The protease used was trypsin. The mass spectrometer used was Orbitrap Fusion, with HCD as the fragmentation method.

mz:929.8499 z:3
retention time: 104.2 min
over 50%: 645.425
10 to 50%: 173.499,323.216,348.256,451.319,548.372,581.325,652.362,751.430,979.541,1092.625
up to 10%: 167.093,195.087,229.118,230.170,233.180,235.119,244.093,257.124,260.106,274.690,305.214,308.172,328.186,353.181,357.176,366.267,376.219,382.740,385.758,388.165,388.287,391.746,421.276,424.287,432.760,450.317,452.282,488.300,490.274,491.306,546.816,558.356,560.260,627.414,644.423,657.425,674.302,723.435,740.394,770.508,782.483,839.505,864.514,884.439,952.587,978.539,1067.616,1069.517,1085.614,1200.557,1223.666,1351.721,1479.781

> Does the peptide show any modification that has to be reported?
Modified: yes (a TMTpro tag on the N-terminus and a TMTpro tag on K19).

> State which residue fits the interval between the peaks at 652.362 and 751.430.
It works out to 99.068, which fits valine (V) (residue mass 99.068).

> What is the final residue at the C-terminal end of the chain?
Lysine, written K.

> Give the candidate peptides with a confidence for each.
1. (tmtpro)-FEAVLDLMQQLQDLGHPPK(tmtpro) (confident)

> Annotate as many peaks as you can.
645.425 is y3+ | 451.319 is y1+ | 548.372 is y2+ | 979.541 is b6+ | 751.430 is b4+ | 652.362 is b3+ | 1092.625 is b7+ | 323.216 is y3++ | 581.325 is b2+ | 864.514 is b5+ | 452.282 is b1+ | 1223.666 is b8+ | 305.214 is intact tag | 257.124 is QQ internal | 839.505 is y5+ | 167.093 is GH-CO internal | 274.690 is y2++ | 357.176 is LQD internal | 627.414 is y3-H2O+ | 1351.721 is b9+ | 195.087 is GH internal | 260.106 is MQ internal | 229.118 is LD internal | 235.119 is HP internal | 308.172 is LGH internal | 391.746 is y4++ | 388.165 is MQQ internal | 424.287 is a1+ | 952.587 is y6+ | 782.483 is y4+ | 1067.616 is y7+ | 1479.781 is b10+ | 723.435 is a4+ | 244.093 is QD internal | 328.186 is VLD internal

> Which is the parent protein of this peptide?
Peroxisomal biogenesis factor 19 (Pex19, Q9QYU1), residues 248 to 266 (shared; other genes: 2).

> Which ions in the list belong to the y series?
y1, y2, y3, y4, y5, y6 and y7.

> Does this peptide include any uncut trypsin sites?
None.